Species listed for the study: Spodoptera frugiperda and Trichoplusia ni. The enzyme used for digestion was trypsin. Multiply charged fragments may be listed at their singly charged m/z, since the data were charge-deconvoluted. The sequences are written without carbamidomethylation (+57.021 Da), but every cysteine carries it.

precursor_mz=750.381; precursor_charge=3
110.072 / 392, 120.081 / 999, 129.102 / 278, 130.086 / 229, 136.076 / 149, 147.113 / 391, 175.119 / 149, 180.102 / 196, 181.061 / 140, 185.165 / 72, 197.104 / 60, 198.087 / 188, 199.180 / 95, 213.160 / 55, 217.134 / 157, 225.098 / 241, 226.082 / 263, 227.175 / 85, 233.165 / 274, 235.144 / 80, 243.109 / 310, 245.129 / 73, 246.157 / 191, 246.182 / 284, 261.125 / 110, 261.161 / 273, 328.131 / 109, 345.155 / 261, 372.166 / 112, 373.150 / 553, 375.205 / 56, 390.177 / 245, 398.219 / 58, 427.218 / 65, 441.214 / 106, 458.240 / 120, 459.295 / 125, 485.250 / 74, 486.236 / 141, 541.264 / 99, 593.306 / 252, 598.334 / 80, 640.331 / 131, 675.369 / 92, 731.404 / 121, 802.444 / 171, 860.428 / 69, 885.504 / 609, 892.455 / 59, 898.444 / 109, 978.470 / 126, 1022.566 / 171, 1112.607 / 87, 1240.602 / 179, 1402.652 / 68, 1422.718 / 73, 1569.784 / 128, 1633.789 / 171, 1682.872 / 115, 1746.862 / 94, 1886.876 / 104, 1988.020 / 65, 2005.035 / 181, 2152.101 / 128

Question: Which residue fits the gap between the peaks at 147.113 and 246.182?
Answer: The spacing of 99.069 matches valine (V), whose residue mass is 99.068.

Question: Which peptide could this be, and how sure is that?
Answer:
* QNFLLFDM(ox)TTHPLTDNVVK [99%]

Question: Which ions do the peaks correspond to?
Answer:
110.072	imm. H
120.081	imm. F
129.102	y1-H2O
130.086	y1-NH3
147.113	y1
199.180	internal LL-CO
225.098	b2-H2O
226.082	b2-NH3
227.175	internal LL
233.165	internal FL-CO
243.109	b2
246.182	y2
261.161	internal FL
372.166	b3-H2O
373.150	b3-NH3
375.205	internal NFL
390.177	b3
427.218	internal PLTD
459.295	y4
485.250	b4-H2O
486.236	b4-NH3
541.264	internal PLTDN
598.334	b5-H2O
640.331	internal PLTDNV
675.369	y6
860.428	b7-H2O
885.504	y8
1022.566	y9
1422.718	y13-CH4SO
1569.784	y14-CH4SO
1633.789	y14
1682.872	y15-CH4SO
1746.862	y15
1886.876	b16-H2O

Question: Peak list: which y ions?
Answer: y1, y2, y4, y6, y8, y9, y14 and y15.

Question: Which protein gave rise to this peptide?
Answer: Golgi phosphoprotein 3 homolog sauron (LOC118276348, A0A2H1WAF5, Spodoptera frugiperda), residues 179 to 197; number of other genes with the same peptide: 1.